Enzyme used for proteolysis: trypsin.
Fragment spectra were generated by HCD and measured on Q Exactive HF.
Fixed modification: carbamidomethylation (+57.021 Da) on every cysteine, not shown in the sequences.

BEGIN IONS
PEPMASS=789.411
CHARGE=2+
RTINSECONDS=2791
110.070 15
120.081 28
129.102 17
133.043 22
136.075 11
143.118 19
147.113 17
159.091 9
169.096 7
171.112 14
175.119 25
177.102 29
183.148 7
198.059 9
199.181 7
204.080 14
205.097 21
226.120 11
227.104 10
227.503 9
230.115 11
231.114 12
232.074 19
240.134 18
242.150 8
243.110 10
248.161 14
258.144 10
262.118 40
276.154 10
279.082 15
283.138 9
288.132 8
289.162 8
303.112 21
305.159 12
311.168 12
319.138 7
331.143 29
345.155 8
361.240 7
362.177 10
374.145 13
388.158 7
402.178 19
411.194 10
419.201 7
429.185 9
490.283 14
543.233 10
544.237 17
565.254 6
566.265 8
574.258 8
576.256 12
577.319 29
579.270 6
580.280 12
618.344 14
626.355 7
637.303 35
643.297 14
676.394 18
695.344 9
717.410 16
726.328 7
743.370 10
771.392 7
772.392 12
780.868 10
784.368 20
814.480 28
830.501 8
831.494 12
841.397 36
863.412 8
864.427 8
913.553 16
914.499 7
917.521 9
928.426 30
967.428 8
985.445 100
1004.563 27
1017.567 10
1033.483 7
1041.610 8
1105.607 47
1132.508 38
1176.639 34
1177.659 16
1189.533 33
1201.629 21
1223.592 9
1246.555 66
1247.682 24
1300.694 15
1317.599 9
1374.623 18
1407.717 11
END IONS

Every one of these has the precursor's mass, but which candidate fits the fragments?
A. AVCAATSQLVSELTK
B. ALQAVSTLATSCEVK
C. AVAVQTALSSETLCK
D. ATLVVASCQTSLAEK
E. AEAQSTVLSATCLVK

Answer: A, AVCAATSQLVSELTK.

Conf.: 99%
Assigned peaks: y1 at 147.11, y2 at 248.16, y3 at 361.24, y4 at 490.28, y5 at 577.32, y6 at 676.39, y8 at 917.52, y9 at 1004.56, y10 at 1105.61, y11 at 1176.64, y12 at 1247.68, y13 at 1407.72, b2 at 171.11, b3 at 331.14, b4 at 402.18, b6 at 574.26, y1-H2O at 129.10, y13-H2O^2+ at 695.34, b7-H2O at 643.30, a2 at 143.12, internal CAA at 303.11, imm C(cam) at 133.04